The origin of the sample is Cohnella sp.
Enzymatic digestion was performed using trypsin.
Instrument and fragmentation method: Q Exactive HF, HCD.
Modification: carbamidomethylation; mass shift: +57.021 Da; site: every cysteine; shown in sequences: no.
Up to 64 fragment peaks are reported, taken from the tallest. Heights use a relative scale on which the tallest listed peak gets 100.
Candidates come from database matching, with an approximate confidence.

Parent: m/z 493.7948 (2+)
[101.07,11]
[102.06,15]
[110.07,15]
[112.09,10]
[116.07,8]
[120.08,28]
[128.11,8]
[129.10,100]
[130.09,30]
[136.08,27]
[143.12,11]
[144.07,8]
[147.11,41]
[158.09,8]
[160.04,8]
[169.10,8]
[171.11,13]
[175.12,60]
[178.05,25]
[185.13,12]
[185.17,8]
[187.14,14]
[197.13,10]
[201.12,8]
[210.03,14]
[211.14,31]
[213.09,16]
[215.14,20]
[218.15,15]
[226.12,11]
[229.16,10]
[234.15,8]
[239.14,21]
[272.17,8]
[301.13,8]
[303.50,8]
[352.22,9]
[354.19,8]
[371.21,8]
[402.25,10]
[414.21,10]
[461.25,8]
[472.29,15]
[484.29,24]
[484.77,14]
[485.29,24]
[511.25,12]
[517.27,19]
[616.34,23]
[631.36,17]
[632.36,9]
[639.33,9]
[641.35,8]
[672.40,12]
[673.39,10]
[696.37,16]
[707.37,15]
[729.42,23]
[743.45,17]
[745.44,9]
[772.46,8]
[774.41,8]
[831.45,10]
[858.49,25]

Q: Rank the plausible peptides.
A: KNIWNIAK
Estimated probability: 98%

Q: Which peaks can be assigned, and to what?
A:
mz,ion
147.11,y1
218.15,y2
631.36,y5
858.49,y7
129.10,y1-H2O
130.09,y1-NH3
201.12,y2-NH3
226.12,b2-NH3
639.33,b5-NH3
485.29,p-NH3(2+)

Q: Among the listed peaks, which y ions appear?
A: y1, y2, y5 and y7.

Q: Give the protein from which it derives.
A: Dihydrolipoamide acetyltransferase component of pyruvate dehydrogenase complex (KB449_11990, A0ABT6TGI3, Cohnella hashimotonis), residues 336 to 343.

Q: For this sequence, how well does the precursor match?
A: The calculated m/z equals 493.7927; accordingly, the error equals +4.2 ppm.

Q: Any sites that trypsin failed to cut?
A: The peptide has 1, after K1.